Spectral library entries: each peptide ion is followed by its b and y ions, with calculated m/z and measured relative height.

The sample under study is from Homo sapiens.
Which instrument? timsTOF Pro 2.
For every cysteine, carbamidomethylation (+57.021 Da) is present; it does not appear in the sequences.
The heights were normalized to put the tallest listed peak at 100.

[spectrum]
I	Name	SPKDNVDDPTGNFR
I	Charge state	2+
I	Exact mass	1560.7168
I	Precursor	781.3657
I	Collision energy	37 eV
No.	m/z	height	annotation
1	313.187	24	b3
2	322.187	41	y2
3	428.214	54	b4
4	436.230	22	y3
5	493.252	49	y4
6	542.257	18	b5
7	641.325	21	b6
8	691.352	100	y6
9	756.352	45	b7
10	806.379	24	y7
11	871.379	64	b8
12	921.406	19	y8
13	1020.474	27	y9
14	1069.480	23	b10
15	1126.501	11	b11
16	1134.517	4	y10
17	1240.544	9	b12
18	1249.544	35	y11
19	1377.639	22	y12

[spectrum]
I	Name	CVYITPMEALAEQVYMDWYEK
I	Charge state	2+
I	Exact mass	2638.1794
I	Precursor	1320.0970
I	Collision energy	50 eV
No.	m/z	height	annotation
1	260.106	96	b2
2	423.170	71	b3
3	439.219	39	y3
4	536.254	36	b4
5	637.301	66	b5
6	871.365	40	y6
7	994.437	69	b8
8	1034.429	33	y7
9	1133.497	61	y8
10	1249.596	100	b11
11	1378.638	51	b12
12	1390.598	74	y10
13	1461.635	14	y11
14	1506.697	14	b13

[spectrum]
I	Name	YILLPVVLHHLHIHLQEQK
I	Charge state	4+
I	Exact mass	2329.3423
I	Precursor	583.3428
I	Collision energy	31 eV
No.	m/z	height	annotation
1	277.155	81	b2
2	323.182	59	y5++
3	390.239	38	b3
4	516.783	82	y8++
5	532.273	87	y4
6	641.854	15	y10++
7	645.357	85	y5
8	649.903	34	b11++
9	782.416	51	y6
10	895.500	66	y7
11	914.521	100	y15++
12	1145.643	16	y9
13	1419.760	31	y11

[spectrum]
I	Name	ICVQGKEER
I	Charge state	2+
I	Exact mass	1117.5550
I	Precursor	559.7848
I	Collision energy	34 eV
No.	m/z	height	annotation
1	274.122	29	b2
2	304.162	76	y2
3	433.204	15	y3
4	501.249	25	b4
5	561.299	22	y4
6	618.321	74	y5
7	746.379	100	y6
8	845.448	44	y7
9	1005.478	48	y8

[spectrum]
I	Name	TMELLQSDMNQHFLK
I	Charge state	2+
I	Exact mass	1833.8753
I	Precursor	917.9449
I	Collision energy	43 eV
No.	m/z	height	annotation
1	362.138	51	b3
2	407.265	11	y3
3	475.222	10	b4
4	544.324	10	y4
5	588.306	45	b5
6	803.397	37	b7
7	918.424	48	b8
8	1032.493	100	y8
9	1119.525	13	y9
10	1247.584	15	y10
11	1360.668	11	y11
12	1575.693	10	b13

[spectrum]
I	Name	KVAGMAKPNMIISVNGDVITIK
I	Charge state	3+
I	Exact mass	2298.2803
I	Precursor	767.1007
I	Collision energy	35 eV
No.	m/z	height	annotation
1	228.171	31	b2
2	260.197	29	y2
3	299.208	18	b3
4	356.229	8	b4
5	361.245	67	y3
6	392.231	13	b8++
7	474.329	23	y4
8	479.782	13	y9++
9	487.270	48	b5
10	514.773	100	b10++
11	523.298	34	y10++
12	558.307	68	b6
13	571.315	87	b11++
14	573.397	43	y5
15	579.840	20	y11++
16	627.857	70	b12++
17	636.382	6	y12++
18	671.373	62	b13++
19	686.402	47	b7
20	688.424	8	y6
21	720.907	36	b14++
22	745.445	38	y7
23	777.928	16	b15++
24	783.455	23	b8
25	806.439	25	b16++
26	807.450	36	y15++
27	859.488	94	y8
28	863.953	17	b17++
29	871.498	52	y16++
30	897.497	6	b9
31	907.016	6	y17++
32	913.487	37	b18++
33	958.557	42	y9
34	970.029	16	b19++
35	1001.047	27	y19++
36	1020.553	16	b20++
37	1028.538	38	b10
38	1036.566	92	y20++
39	1045.589	42	y10
40	1077.095	35	b21++
41	1086.100	34	y21++
42	1141.622	38	b11
43	1158.673	87	y11
44	1254.706	13	b12
45	1271.757	26	y12
46	1341.738	6	b13
47	1402.797	8	y13
48	1613.893	6	y15

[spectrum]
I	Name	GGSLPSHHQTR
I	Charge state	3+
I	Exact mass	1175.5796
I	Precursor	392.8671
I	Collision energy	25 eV
No.	m/z	height	annotation
1	276.167	20	y2
2	339.675	28	y5++
3	383.191	21	y6++
4	387.188	23	b8++
5	404.225	29	y3
6	431.718	49	y7++
7	488.260	14	y8++
8	541.284	100	y4
9	678.343	4	y5
10	765.375	41	y6
11	862.428	13	y7

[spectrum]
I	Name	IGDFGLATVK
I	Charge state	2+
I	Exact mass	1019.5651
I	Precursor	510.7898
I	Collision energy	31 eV
No.	m/z	height	annotation
1	246.181	90	y2
2	286.140	53	b3
3	347.229	67	y3
4	418.266	100	y4
5	433.208	97	b4
6	490.230	31	b5
7	531.350	66	y5
8	588.372	90	y6
9	603.314	41	b6
10	735.440	30	y7
11	850.467	20	y8
12	907.488	50	y9

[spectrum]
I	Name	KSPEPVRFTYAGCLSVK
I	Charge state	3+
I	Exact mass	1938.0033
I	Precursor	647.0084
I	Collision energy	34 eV
No.	m/z	height	annotation
1	216.134	16	b2
2	333.213	7	y3
3	442.230	7	b4
4	446.297	30	y4
5	521.788	34	b9++
6	539.282	15	b5
7	603.319	17	b10++
8	638.351	19	b6
9	638.838	17	b11++
10	651.337	88	y11++
11	663.349	51	y6
12	667.349	15	b12++
13	700.871	7	y12++
14	734.387	30	y7
15	749.398	100	y13++
16	813.919	7	y14++
17	847.422	26	b15++
18	862.445	39	y15++
19	896.956	27	b16++
20	897.450	40	y8
21	905.961	48	y16++
22	998.498	43	y9
23	1145.566	7	y10
24	1205.631	15	b10
25	1497.788	7	y13

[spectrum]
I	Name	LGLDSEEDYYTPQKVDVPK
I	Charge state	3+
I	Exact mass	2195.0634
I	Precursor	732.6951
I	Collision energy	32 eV
No.	m/z	height	annotation
1	244.166	40	y2
2	284.197	53	b3
3	343.234	100	y3
4	399.224	40	b4
5	455.771	73	y8++
6	458.261	60	y4
7	506.295	25	y9++
8	557.329	18	y5
9	587.827	13	y10++
10	615.298	50	b6
11	669.359	38	y11++
12	685.424	21	y6
13	726.872	27	y12++
14	791.393	19	y13++
15	813.483	9	y7
16	855.915	24	y14++
17	859.368	42	b8
18	899.431	56	y15++
19	910.536	45	y8
20	927.426	27	b16++
21	956.944	72	y16++
22	1011.583	70	y9
23	1013.486	22	y17++
24	1022.431	18	b9
25	1041.997	60	y18++
26	1174.647	8	y10
27	1185.495	21	b10
28	1286.542	10	b11
29	1337.710	8	y11